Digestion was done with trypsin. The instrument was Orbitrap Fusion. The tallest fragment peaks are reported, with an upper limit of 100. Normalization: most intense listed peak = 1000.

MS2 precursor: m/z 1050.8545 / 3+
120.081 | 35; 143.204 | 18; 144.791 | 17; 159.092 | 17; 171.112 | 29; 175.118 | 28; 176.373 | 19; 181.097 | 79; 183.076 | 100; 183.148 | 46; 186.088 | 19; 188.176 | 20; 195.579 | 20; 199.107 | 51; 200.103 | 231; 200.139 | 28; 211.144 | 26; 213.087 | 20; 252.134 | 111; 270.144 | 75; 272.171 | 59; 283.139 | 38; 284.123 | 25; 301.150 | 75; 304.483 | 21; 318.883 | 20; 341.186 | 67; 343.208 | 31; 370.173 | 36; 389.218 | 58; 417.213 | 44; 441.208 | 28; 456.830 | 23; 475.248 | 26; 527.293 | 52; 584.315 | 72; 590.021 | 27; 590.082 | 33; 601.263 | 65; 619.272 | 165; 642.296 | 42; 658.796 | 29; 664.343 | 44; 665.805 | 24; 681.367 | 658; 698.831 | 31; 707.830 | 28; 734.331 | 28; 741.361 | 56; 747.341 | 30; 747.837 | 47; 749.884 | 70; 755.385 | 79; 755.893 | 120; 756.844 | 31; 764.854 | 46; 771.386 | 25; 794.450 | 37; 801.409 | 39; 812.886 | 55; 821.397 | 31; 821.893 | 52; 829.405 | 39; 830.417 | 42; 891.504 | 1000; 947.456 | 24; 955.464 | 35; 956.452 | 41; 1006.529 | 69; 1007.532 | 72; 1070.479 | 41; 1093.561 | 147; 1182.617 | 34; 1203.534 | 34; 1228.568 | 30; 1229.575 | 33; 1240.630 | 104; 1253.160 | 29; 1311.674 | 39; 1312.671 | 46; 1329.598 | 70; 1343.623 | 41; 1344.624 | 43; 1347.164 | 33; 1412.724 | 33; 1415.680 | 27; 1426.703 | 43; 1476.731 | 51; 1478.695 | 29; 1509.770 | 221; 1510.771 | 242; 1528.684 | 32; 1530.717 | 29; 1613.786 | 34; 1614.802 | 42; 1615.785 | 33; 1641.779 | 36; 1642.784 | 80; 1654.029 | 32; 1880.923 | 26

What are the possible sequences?
AQTSADDVVNRADANIPTAFSDPLPGPSAPR
How sure: 99%

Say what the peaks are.
120.081,imm. F
171.112,int. PT-CO
175.118,y1
181.097,int. PT-H2O
183.076,b2-NH3
183.148,int. IP-CO
186.088,int. AN
199.107,int. PT
200.103,b2
211.144,int. IP
213.087,int. DP
252.134,int. PGP
270.144,int. PTA
272.171,y2
283.139,b3-H2O
284.123,b3-NH3
301.150,b3
341.186,y7++
343.208,y3
370.173,b4-H2O
389.218,y8-NH3++
417.213,int. PTAF
441.208,b5-H2O
527.293,y5
584.315,y6
619.272,int. PTAFSD
664.343,y7-NH3
681.367,y7
698.831,b14-H2O++
707.830,b14++
755.385,y15++
755.893,y15++ 13C
764.854,b15++
794.450,y8
812.886,b16-NH3++
821.397,b16++
821.893,b16++ 13C
891.504,y9
947.456,b19-NH3++
1006.529,y10
1007.532,y10 13C
1093.561,y11
1240.630,y12
1311.674,y13
1312.671,y13 13C
1343.623,b13
1344.624,b13 13C
1412.724,y14
1509.770,y15
1510.771,y15 13C
1528.684,b15
1613.786,a16
1614.802,a16 13C
1641.779,b16

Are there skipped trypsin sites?
missed=1; after R11.

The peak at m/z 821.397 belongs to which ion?
m/z: 821.397 | Ion: b16++ | Description: the first 16 residues (AQTSADDVVNRADANI), charge 2+

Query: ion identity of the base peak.
The annotation at m/z 891.504 is y9, which stands for the last 9 residues (PLPGPSAPR), charge 1+.